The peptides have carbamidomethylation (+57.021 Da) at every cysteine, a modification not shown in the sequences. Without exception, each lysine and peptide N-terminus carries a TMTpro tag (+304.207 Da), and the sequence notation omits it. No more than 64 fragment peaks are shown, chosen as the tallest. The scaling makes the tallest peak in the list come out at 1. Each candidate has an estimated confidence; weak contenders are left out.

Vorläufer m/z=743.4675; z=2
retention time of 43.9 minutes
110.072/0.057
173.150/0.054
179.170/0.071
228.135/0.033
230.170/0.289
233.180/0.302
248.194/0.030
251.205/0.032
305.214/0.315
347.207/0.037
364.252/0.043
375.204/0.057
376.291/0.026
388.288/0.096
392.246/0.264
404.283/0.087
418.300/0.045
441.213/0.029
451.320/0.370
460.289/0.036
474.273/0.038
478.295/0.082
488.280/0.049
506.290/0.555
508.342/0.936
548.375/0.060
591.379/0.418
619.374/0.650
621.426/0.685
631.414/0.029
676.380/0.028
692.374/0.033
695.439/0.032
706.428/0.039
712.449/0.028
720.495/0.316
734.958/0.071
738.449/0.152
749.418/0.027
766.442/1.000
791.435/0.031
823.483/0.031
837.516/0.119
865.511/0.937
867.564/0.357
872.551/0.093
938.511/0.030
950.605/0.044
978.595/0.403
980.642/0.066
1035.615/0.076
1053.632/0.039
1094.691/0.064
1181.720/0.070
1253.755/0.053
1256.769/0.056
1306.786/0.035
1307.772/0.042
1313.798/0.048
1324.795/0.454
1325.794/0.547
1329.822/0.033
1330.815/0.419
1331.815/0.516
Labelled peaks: 228.135 (int NI), 305.214 (intact tag), 364.252 (a1), 375.204 (int NIF), 392.246 (b1), 451.320 (y1), 474.273 (int NIFV), 478.295 (a2), 488.280 (b2-H2O), 506.290 (b2), 508.342 (y2), 591.379 (a3), 619.374 (b3), 621.426 (y3), 720.495 (y4), 734.958 (precursor-NH3^2), 738.449 (a4), 749.418 (b4-NH3), 766.442 (b4), 837.516 (a5), 865.511 (b5), 867.564 (y5), 950.605 (a6), 978.595 (b6), 980.642 (y6), 1035.615 (b7), 1094.691 (y7)
Peptide: SNIFVIGK
Reliability: 99%
Other contenders: none close
Modified residues: only the fixed ones
Monoisotopic mass: 1484.9212 Da
Mass error: -0.5 ppm
Intensity explained: 67%
Cleavages seen: 7 of 7
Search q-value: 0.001
Protein match: Small ribosomal subunit protein eS4, X isoform (RPS4X, P62701)
Cleavage: one end was not made by the enzyme

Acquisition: Sampled organism(s): Homo sapiens. Conditions of this sample: material: cells; health: childhood B cell precursor acute lymphoblastic leukemia; extract: soluble protein after heat treatment; fraction: 56. Proteolysis: trypsin. Fragmentation: HCD; instrument: Q Exactive HF.